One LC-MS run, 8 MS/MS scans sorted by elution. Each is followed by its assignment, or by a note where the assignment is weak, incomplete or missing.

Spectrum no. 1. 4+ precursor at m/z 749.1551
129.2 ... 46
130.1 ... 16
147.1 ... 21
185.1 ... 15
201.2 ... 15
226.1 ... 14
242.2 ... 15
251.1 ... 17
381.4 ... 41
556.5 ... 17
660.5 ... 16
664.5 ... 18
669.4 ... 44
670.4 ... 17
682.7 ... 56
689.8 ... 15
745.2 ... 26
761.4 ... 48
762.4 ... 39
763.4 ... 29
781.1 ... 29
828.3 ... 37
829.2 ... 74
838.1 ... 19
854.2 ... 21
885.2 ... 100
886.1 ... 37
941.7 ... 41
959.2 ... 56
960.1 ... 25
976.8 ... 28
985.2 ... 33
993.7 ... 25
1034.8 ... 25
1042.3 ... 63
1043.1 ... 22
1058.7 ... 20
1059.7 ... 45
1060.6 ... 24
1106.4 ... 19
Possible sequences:
* IHAEFALQNSLLAQEEQRQLQRLEK picked at isotope +1	confident
Modifications: none
Precursor neutral mass: 2992.591 Da (M+1 peak)
Fragment assignments:
129.2 ... 46 [y1-H2O+]
130.1 ... 16 [?]
147.1 ... 21 [y1+]
185.1 ... 15 [?]
201.2 ... 15 [?]
226.1 ... 14 [b4++]
242.2 ... 15 [?]
251.1 ... 17 [b2+]
381.4 ... 41 [?]
556.5 ... 17 [b10++]
660.5 ... 16 [b12-H2O++]
664.5 ... 18 [y10++]
669.4 ... 44 [b12++ or b6+]
670.4 ... 17 [?]
682.7 ... 56 [?]
689.8 ... 15 [?]
745.2 ... 26 [?]
761.4 ... 48 [?]
762.4 ... 39 [?]
763.4 ... 29 [?]
781.1 ... 29 [?]
828.3 ... 37 [y13++]
829.2 ... 74 [?]
838.1 ... 19 [?]
854.2 ... 21 [?]
885.2 ... 100 [y14++]
886.1 ... 37 [?]
941.7 ... 41 [y15++]
959.2 ... 56 [?]
960.1 ... 25 [?]
976.8 ... 28 [?]
985.2 ... 33 [y16++]
993.7 ... 25 [?]
1034.8 ... 25 [?]
1042.3 ... 63 [y17++]
1043.1 ... 22 [?]
1058.7 ... 20 [?]
1059.7 ... 45 [?]
1060.6 ... 24 [?]
1106.4 ... 19 [y18++]

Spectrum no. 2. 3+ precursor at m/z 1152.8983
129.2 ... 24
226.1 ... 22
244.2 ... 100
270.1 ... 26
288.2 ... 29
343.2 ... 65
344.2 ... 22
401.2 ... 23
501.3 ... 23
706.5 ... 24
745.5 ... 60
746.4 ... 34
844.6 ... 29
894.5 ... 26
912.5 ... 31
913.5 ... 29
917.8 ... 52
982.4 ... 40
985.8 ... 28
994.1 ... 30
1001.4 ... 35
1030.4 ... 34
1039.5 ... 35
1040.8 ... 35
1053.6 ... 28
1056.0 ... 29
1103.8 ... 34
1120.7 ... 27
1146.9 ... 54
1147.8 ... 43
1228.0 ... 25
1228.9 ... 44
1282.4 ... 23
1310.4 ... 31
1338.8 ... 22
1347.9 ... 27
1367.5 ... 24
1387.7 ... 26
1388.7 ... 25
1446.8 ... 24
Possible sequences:
* GWVLGPNNYYSFASQQQKPEDSTIPSTELAK picked at isotope +1	leaning
Precursor neutral mass: 3455.673 Da (M+1 peak)
Fragment assignments:
129.2 ... 24 [y1-H2O+]
226.1 ... 22 [b2-H2O+]
244.2 ... 100 [b2+]
270.1 ... 26 [?]
288.2 ... 29 [?]
343.2 ... 65 [b3+]
344.2 ... 22 [?]
401.2 ... 23 [?]
501.3 ... 23 [b9++]
706.5 ... 24 [b7-H2O+]
745.5 ... 60 [y7+]
746.4 ... 34 [y7+ isotope]
844.6 ... 29 [?]
894.5 ... 26 [?]
912.5 ... 31 [?]
913.5 ... 29 [?]
917.8 ... 52 [?]
982.4 ... 40 [?]
985.8 ... 28 [?]
994.1 ... 30 [y18++]
1001.4 ... 35 [b9+]
1030.4 ... 34 [?]
1039.5 ... 35 [?]
1040.8 ... 35 [?]
1053.6 ... 28 [?]
1056.0 ... 29 [?]
1103.8 ... 34 [?]
1120.7 ... 27 [?]
1146.9 ... 54 [?]
1147.8 ... 43 [?]
1228.0 ... 25 [y22++]
1228.9 ... 44 [?]
1282.4 ... 23 [?]
1310.4 ... 31 [?]
1338.8 ... 22 [?]
1347.9 ... 27 [?]
1367.5 ... 24 [?]
1387.7 ... 26 [y13+]
1388.7 ... 25 [y13+ isotope]
1446.8 ... 24 [?]

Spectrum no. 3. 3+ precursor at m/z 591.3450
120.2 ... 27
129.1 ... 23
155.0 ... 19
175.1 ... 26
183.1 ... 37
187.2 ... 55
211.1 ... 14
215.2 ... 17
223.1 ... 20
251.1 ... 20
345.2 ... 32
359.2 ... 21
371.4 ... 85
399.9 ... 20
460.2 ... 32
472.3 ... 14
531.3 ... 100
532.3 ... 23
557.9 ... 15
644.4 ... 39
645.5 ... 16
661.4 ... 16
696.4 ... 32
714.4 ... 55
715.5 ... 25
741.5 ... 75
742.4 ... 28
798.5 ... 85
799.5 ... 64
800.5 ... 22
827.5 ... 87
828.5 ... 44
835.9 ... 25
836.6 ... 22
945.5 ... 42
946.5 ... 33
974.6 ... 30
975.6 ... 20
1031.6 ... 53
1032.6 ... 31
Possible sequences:
* FLRPVTIFGPIADVAR	confident
Modifications: none
Precursor neutral mass: 1771.013 Da
Fragment assignments:
120.2 ... 27 [?]
129.1 ... 23 [?]
155.0 ... 19 [?]
175.1 ... 26 [y1+]
183.1 ... 37 [?]
187.2 ... 55 [?]
211.1 ... 14 [?]
215.2 ... 17 [?]
223.1 ... 20 [?]
251.1 ... 20 [?]
345.2 ... 32 [y3+]
359.2 ... 21 [?]
371.4 ... 85 [y7++]
399.9 ... 20 [y8++]
460.2 ... 32 [y4+]
472.3 ... 14 [?]
531.3 ... 100 [y5+]
532.3 ... 23 [y5+ isotope]
557.9 ... 15 [?]
644.4 ... 39 [y6+]
645.5 ... 16 [y6+ isotope]
661.4 ... 16 [?]
696.4 ... 32 [b6-H2O+]
714.4 ... 55 [b6+ or b13++]
715.5 ... 25 [?]
741.5 ... 75 [y7+]
742.4 ... 28 [y7+ isotope]
798.5 ... 85 [y8+]
799.5 ... 64 [?]
800.5 ... 22 [?]
827.5 ... 87 [b7+]
828.5 ... 44 [b7+ isotope]
835.9 ... 25 [?]
836.6 ... 22 [?]
945.5 ... 42 [y9+]
946.5 ... 33 [?]
974.6 ... 30 [b8+]
975.6 ... 20 [b8+ isotope]
1031.6 ... 53 [b9+]
1032.6 ... 31 [b9+ isotope]

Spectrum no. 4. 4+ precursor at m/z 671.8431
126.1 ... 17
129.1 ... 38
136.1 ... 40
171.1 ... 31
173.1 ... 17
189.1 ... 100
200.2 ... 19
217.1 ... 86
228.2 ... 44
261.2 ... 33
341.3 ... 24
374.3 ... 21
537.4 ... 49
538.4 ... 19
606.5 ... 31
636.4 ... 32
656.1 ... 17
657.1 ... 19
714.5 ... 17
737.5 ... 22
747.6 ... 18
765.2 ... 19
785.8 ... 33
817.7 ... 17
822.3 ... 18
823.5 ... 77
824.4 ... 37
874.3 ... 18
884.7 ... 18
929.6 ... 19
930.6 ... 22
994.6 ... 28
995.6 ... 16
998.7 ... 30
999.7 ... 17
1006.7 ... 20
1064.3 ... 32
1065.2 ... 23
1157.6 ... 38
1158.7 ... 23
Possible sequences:
* SELNLMVEKMDHVYGLSTVYLNK picked at isotope +1	confident
Modifications: none
Precursor neutral mass: 2683.343 Da (M+1 peak)
Fragment assignments:
126.1 ... 17 [?]
129.1 ... 38 [y1-H2O+]
136.1 ... 40 [Y immonium]
171.1 ... 31 [?]
173.1 ... 17 [?]
189.1 ... 100 [a2+]
200.2 ... 19 [?]
217.1 ... 86 [b2+]
228.2 ... 44 [?]
261.2 ... 33 [y2+]
341.3 ... 24 [?]
374.3 ... 21 [y3+]
537.4 ... 49 [y4+]
538.4 ... 19 [y4+ isotope]
606.5 ... 31 [?]
636.4 ... 32 [y5+]
656.1 ... 17 [?]
657.1 ... 19 [?]
714.5 ... 17 [b12++]
737.5 ... 22 [y6+]
747.6 ... 18 [y19+++]
765.2 ... 19 [?]
785.8 ... 33 [y20+++]
817.7 ... 17 [?]
822.3 ... 18 [?]
823.5 ... 77 [y21+++]
824.4 ... 37 [?]
874.3 ... 18 [b15++]
884.7 ... 18 [y15++]
929.6 ... 19 [?]
930.6 ... 22 [b16++]
994.6 ... 28 [y9+]
995.6 ... 16 [y9+ isotope]
998.7 ... 30 [y17++]
999.7 ... 17 [?]
1006.7 ... 20 [?]
1064.3 ... 32 [y18++]
1065.2 ... 23 [?]
1157.6 ... 38 [y10+]
1158.7 ... 23 [y10+ isotope]

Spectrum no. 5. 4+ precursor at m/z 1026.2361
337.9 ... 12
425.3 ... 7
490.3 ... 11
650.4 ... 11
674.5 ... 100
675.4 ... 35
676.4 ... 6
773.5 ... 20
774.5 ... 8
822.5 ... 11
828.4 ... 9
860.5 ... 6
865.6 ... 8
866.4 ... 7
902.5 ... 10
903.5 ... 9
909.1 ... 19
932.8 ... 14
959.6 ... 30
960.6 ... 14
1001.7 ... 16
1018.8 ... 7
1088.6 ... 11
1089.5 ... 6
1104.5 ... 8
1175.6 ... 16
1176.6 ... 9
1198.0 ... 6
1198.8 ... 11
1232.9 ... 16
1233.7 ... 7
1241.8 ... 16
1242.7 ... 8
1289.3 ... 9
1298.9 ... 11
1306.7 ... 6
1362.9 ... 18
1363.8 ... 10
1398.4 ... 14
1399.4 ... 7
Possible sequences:
* LSHSPQPPNLGDPVEHLSETSGDSLEAMSEGEVPSPFAR picked at isotope +1	fairly confident
Modifications: none
Precursor neutral mass: 4100.915 Da (M+1 peak)
Fragment assignments:
337.9 ... 12 [y6++]
425.3 ... 7 [b4+]
490.3 ... 11 [y4+]
650.4 ... 11 [b6+]
674.5 ... 100 [y6+]
675.4 ... 35 [y6+ isotope]
676.4 ... 6 [?]
773.5 ... 20 [y7+]
774.5 ... 8 [y7+ isotope]
822.5 ... 11 [?]
828.4 ... 9 [b24+++]
860.5 ... 6 [?]
865.6 ... 8 [?]
866.4 ... 7 [?]
902.5 ... 10 [y8+]
903.5 ... 9 [?]
909.1 ... 19 [b26+++]
932.8 ... 14 [b27+++]
959.6 ... 30 [y9+]
960.6 ... 14 [y9+ isotope]
1001.7 ... 16 [?]
1018.8 ... 7 [?]
1088.6 ... 11 [y10+]
1089.5 ... 6 [?]
1104.5 ... 8 [?]
1175.6 ... 16 [y11+]
1176.6 ... 9 [y11+ isotope]
1198.0 ... 6 [?]
1198.8 ... 11 [y23++]
1232.9 ... 16 [b24-H2O++]
1233.7 ... 7 [?]
1241.8 ... 16 [b24++]
1242.7 ... 8 [?]
1289.3 ... 9 [b25-H2O++]
1298.9 ... 11 [?]
1306.7 ... 6 [y12+]
1362.9 ... 18 [b26++]
1363.8 ... 10 [?]
1398.4 ... 14 [b27++]
1399.4 ... 7 [?]

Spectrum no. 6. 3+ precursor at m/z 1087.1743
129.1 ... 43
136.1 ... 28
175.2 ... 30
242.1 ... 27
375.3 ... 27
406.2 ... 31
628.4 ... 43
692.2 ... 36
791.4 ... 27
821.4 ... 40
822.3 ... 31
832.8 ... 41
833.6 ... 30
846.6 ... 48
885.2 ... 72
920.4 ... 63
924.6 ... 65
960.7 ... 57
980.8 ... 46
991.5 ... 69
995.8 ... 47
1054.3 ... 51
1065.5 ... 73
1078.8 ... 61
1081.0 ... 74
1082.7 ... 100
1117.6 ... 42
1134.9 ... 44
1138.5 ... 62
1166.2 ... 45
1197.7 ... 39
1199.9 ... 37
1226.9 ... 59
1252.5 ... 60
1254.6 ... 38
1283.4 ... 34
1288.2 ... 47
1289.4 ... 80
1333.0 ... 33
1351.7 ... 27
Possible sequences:
* SLADVPRECGSSQSFLTEVNFAVENGDSGSR picked at isotope +1	fairly confident
Modifications: none
Precursor neutral mass: 3258.501 Da (M+1 peak)
Fragment assignments:
129.1 ... 43 [?]
136.1 ... 28 [?]
175.2 ... 30 [y1+]
242.1 ... 27 [?]
375.3 ... 27 [?]
406.2 ... 31 [y4+]
628.4 ... 43 [?]
692.2 ... 36 [y7+]
791.4 ... 27 [y15++]
821.4 ... 40 [y8+]
822.3 ... 31 [?]
832.8 ... 41 [?]
833.6 ... 30 [?]
846.6 ... 48 [?]
885.2 ... 72 [?]
920.4 ... 63 [y9+]
924.6 ... 65 [?]
960.7 ... 57 [?]
980.8 ... 46 [?]
991.5 ... 69 [y10+]
995.8 ... 47 [?]
1054.3 ... 51 [?]
1065.5 ... 73 [?]
1078.8 ... 61 [?]
1081.0 ... 74 [precursor-H2O+++]
1082.7 ... 100 [?]
1117.6 ... 42 [?]
1134.9 ... 44 [b21++]
1138.5 ... 62 [y11+]
1166.2 ... 45 [?]
1197.7 ... 39 [?]
1199.9 ... 37 [?]
1226.9 ... 59 [?]
1252.5 ... 60 [y12+]
1254.6 ... 38 [?]
1283.4 ... 34 [?]
1288.2 ... 47 [?]
1289.4 ... 80 [?]
1333.0 ... 33 [?]
1351.7 ... 27 [y13+]

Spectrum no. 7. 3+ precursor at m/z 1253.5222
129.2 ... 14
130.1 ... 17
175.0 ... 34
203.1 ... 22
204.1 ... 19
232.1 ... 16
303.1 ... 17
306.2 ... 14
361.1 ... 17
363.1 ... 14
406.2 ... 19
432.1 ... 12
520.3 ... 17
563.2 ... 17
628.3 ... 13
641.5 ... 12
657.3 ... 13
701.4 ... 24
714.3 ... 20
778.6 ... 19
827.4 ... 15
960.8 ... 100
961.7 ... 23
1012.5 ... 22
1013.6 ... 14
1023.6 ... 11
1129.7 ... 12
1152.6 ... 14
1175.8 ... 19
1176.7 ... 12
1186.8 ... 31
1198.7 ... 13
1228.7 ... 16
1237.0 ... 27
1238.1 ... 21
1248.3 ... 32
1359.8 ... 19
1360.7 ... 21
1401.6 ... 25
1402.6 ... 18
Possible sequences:
* MACGAEFS[Dehydrated]MLM[Oxidation]DCKGNLYSFGCPEYGQLGHNSDGK	doubtful
* MACGAEFSM[Oxidation]LMDCKGNLYS[Dehydrated]FGCPEYGQLGHNSDGK	doubtful
* MACGAEFS[Dehydrated]M[Oxidation]LMDCKGNLYSFGCPEYGQLGHNSDGK	doubtful
* MACGAEFSM[Oxidation]LMD[Dehydrated]CKGNLYSFGCPEYGQLGHNSDGK	doubtful
The peaks do not settle the modification site.
Precursor neutral mass: 3757.545 Da
Fragment assignments for the first candidate:
129.2 ... 14 [y1-H2O+]
130.1 ... 17 [y1-NH3+]
175.0 ... 34 [a2+]
203.1 ... 22 [b2+]
204.1 ... 19 [y2+]
232.1 ... 16 [?]
303.1 ... 17 [?]
306.2 ... 14 [b3+]
361.1 ... 17 [?]
363.1 ... 14 [b4+]
406.2 ... 19 [y4+]
432.1 ... 12 [?]
520.3 ... 17 [y5+]
563.2 ... 17 [b6+]
628.3 ... 13 [?]
641.5 ... 12 [?]
657.3 ... 13 [y6+]
701.4 ... 24 [y13++]
714.3 ... 20 [y7+]
778.6 ... 19 [?]
827.4 ... 15 [y8+]
960.8 ... 100 [?]
961.7 ... 23 [?]
1012.5 ... 22 [y10+]
1013.6 ... 14 [y10+ isotope]
1023.6 ... 11 [b10+]
1129.7 ... 12 [?]
1152.6 ... 14 [?]
1175.8 ... 19 [?]
1176.7 ... 12 [?]
1186.8 ... 31 [?]
1198.7 ... 13 [?]
1228.7 ... 16 [y23-H2O++]
1237.0 ... 27 [?]
1238.1 ... 21 [?]
1248.3 ... 32 [?]
1359.8 ... 19 [y25-H2O++]
1360.7 ... 21 [?]
1401.6 ... 25 [y13+]
1402.6 ... 18 [?]

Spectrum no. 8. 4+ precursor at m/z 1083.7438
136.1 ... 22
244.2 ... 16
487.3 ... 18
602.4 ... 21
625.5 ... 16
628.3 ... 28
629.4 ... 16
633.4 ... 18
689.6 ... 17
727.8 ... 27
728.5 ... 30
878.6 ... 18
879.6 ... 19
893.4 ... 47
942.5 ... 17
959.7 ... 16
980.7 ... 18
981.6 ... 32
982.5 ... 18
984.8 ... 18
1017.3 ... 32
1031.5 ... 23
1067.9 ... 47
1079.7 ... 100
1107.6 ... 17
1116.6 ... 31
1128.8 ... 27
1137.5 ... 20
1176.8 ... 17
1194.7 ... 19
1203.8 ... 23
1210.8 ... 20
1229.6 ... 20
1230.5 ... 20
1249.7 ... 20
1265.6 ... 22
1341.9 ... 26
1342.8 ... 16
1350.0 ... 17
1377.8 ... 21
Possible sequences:
* FGM[Oxidation]DKIYEGQVEVN[Deamidated]GGEYNVESIDGQPGAFTCYLDAGLAR picked at isotope +2	tentative
* FGM[Oxidation]DKIYEGQVEVNGGEYN[Deamidated]VESIDGQPGAFTCYLDAGLAR picked at isotope +2	doubtful
Precursor neutral mass: 4330.946 Da (M+2 peak)
Fragment assignments for the first candidate:
136.1 ... 22 [Y immonium]
244.2 ... 16 [y5++]
487.3 ... 18 [y5+]
602.4 ... 21 [y6+]
625.5 ... 16 [?]
628.3 ... 28 [?]
629.4 ... 16 [?]
633.4 ... 18 [?]
689.6 ... 17 [?]
727.8 ... 27 [y14++]
728.5 ... 30 [?]
878.6 ... 18 [y8+]
879.6 ... 19 [?]
893.4 ... 47 [?]
942.5 ... 17 [?]
959.7 ... 16 [?]
980.7 ... 18 [?]
981.6 ... 32 [y9+]
982.5 ... 18 [?]
984.8 ... 18 [?]
1017.3 ... 32 [b18++]
1031.5 ... 23 [?]
1067.9 ... 47 [?]
1079.7 ... 100 [?]
1107.6 ... 17 [?]
1116.6 ... 31 [?]
1128.8 ... 27 [?]
1137.5 ... 20 [?]
1176.8 ... 17 [?]
1194.7 ... 19 [?]
1203.8 ... 23 [?]
1210.8 ... 20 [?]
1229.6 ... 20 [y11+]
1230.5 ... 20 [y23++]
1249.7 ... 20 [?]
1265.6 ... 22 [?]
1341.9 ... 26 [?]
1342.8 ... 16 [?]
1350.0 ... 17 [?]
1377.8 ... 21 [?]

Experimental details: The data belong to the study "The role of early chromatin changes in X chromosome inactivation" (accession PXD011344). The sample material stems from Mus musculus. The study examines the order of chromatin and transcription changes during X chromosome loss of activity, induced by doxycycline-driven Xist expression in female mouse embryonic stem cells. To find HDAC3 interaction partners, anti-FLAG immunoprecipitations from endogenously 3xFLAG-tagged HDAC3 cells were compared with untagged parental cells by label-free mass spectrometry, in five replicates each. Sample details: strain: TX1072 female embryonic stem cell line or derived clone; material: embryonic stem cell nuclear extract; extract: anti-FLAG immunoprecipitation, on-bead digest. Proteins were digested with trypsin. For these measurements the instrument was Orbitrap Fusion and fragmentation was done by HCD. Fragment m/z values are accurate only to about 0.5.